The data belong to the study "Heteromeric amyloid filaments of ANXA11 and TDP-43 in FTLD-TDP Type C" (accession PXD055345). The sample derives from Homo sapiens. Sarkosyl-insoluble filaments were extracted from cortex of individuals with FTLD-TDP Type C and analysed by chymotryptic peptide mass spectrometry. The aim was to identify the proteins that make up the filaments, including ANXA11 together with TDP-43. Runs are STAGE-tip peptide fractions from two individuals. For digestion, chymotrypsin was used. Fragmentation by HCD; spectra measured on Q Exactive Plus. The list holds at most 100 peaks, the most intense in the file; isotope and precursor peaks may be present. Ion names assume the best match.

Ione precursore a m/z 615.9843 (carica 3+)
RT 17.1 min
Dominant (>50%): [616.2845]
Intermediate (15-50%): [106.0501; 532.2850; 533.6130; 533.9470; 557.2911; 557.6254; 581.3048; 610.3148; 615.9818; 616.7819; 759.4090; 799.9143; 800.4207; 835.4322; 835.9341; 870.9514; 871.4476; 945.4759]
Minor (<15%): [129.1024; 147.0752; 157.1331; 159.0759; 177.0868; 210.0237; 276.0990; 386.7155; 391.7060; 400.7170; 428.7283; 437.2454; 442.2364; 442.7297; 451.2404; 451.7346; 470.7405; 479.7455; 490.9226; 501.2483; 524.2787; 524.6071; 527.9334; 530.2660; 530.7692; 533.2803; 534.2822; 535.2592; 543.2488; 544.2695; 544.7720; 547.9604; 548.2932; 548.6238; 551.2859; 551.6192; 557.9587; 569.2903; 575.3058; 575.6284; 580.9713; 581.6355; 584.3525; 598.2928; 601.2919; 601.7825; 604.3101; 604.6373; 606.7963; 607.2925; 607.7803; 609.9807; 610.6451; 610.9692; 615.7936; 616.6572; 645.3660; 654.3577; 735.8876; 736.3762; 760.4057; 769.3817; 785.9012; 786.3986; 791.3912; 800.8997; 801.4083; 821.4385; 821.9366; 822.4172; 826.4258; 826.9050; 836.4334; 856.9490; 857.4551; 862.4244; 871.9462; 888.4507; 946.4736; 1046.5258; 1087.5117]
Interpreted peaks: b15++ (835.4322), p+++ (615.9818), b15++ M+1 (835.9341), y1+ (106.0501), b16++ (870.9514), y7+ (759.4090), b16++ M+1 (871.4476), b7+ (800.4207), y9+ (945.4759), y5+ (532.2850), p-NH3+++ (610.3148), b14++ (799.9143), b8++ (451.2404), y2+ (177.0868), p-H2O+++ (609.9807), b15++ M+2 (836.4334), y6+ (645.3660), p-NH3+++ M+1 (610.6451), b11++ (601.2919), b8-H2O++ (442.2364), b10++ (544.2695), y10+ (1046.5258), b13++ (735.8876), b7++ (400.7170), b5+ (584.3525), y9+ M+1 (946.4736), b10++ M+1 (544.7720), y8+ (888.4507), y2-H2O+ (159.0759), y7+ M+1 (760.4057), b15-H2O++ (826.4258), b16++ M+2 (871.9462), b9++ (479.7455), b10-H2O++ (535.2592), b14-NH3++ (791.3912), b16-NH3++ (862.4244), b7-H2O++ (391.7060), b15-NH3++ (826.9050), b8-NH3++ (442.7297), a2+ (157.1331), b6-NH3+ (654.3577), b9-H2O++ (470.7405), y15-H2O++ (822.4172)
ID: LARKDSETGENIRQAAS - 0.99
Modifications: none
Molecular formula: C74H128N26O29
Intensity explained: 44%
Backbone bonds with an ion: 11 of 16
Protein's organism: Homo sapiens
Observed mass: 1844.931 Da
Cleavage: one end was not made by the enzyme